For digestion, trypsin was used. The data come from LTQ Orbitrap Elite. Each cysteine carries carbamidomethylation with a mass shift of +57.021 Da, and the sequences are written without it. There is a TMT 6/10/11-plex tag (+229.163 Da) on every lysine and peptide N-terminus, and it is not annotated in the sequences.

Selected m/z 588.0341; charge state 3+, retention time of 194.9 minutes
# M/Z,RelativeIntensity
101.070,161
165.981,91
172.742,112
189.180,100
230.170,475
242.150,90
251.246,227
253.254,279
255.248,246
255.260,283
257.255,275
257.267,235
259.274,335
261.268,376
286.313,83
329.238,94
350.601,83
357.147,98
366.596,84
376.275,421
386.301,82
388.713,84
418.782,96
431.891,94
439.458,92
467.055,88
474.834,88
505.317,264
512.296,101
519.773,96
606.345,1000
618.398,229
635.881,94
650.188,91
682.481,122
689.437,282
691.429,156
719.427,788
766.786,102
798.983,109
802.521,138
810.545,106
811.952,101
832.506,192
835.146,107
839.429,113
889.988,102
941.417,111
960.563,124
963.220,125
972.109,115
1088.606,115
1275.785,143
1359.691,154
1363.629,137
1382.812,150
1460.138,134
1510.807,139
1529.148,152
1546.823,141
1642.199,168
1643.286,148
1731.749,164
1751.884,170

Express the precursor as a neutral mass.
Evaluating 3 × (m/z − 1.00728) gives 1761.080 Da.

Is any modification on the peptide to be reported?
No, none.

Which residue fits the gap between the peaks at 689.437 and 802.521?
The residue mass of leucine or isoleucine (L/I) is 113.084, which matches the gap of 113.084.

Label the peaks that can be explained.
376.28 y(1) | 505.32 y(2) | 618.40 y(3) | 689.44 y(4) | 802.52 y(5) | 606.35 b(3) | 719.43 b(4) | 832.51 b(5) | 960.56 b(6) | 691.43 a(4) | 101.07 imm Q | 230.17 intact tag

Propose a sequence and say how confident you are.
- FQTIIQLALEK (high)